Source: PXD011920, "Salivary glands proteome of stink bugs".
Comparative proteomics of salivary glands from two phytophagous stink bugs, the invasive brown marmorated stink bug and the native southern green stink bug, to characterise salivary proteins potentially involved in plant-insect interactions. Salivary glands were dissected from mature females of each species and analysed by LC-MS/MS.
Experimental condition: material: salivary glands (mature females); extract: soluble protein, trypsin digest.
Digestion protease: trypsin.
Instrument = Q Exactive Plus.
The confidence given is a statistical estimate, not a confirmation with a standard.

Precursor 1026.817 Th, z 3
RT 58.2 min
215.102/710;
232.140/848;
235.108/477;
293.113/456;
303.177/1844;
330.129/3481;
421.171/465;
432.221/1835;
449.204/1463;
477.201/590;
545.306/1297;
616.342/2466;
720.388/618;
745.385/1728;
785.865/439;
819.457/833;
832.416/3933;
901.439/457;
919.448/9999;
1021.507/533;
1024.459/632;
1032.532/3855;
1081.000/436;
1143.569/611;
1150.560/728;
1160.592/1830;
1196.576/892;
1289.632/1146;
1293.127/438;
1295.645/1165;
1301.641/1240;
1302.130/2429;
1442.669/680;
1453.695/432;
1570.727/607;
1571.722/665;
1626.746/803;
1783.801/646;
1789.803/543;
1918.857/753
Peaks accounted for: 232.140 [y2] | 303.177 [y3] | 432.221 [y4] | 545.306 [y5] | 616.342 [y6] | 745.385 [y7] | 832.416 [y8] | 919.448 [y9] | 1032.532 [y10] | 1160.592 [y11] | 1289.632 [y12] | 1783.801 [y16] | 215.102 [b2] | 330.129 [b3] | 477.201 [b4] | 1196.576 [b10] | 1295.645 [b11] | 1626.746 [b14] | 1789.803 [b15] | 1918.857 [b16] | 901.439 [y9-H2O] | 1143.569 [y11-NH3] | 449.204 [a4] | 293.113 [int EY] | 421.171 [int YEQ] | 720.388 [int PLC[+57.0215]VHL]
Possible identities: {"VDDFPLC[+57.0215]VHLVSDEYEQLSSEALEAGR": "very strong, 99%"}
Formula: C133H204N34O48S; Cleavages seen: 17 of 26; Measured neutral mass: 3077.429 Da